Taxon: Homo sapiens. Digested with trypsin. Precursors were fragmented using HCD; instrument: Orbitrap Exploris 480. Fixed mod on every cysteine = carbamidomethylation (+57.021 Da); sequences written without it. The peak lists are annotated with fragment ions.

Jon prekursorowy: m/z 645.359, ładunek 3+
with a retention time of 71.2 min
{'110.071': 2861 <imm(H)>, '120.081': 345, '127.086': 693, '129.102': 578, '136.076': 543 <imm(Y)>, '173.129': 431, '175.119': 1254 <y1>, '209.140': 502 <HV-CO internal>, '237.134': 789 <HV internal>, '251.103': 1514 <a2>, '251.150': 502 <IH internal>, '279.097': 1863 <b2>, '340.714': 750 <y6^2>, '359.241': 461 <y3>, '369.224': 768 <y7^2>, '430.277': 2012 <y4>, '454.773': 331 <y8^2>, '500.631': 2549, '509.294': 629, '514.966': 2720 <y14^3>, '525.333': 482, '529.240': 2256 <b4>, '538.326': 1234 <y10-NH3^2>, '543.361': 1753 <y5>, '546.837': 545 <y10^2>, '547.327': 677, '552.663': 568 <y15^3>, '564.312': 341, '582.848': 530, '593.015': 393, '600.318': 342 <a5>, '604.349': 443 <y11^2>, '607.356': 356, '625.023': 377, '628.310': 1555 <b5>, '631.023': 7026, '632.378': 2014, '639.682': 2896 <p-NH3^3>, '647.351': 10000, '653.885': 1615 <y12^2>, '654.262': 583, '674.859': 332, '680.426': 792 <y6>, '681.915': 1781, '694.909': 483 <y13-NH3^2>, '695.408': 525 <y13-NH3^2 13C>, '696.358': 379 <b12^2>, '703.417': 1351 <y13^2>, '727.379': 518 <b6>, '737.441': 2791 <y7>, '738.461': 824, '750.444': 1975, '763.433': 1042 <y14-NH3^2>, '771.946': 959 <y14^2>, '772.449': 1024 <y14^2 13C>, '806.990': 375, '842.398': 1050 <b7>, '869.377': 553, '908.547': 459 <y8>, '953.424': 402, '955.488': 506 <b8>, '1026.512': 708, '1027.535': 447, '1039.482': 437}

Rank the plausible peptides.
DYIHVVDLAK[Carbamyl]GHIAALR, probability 90%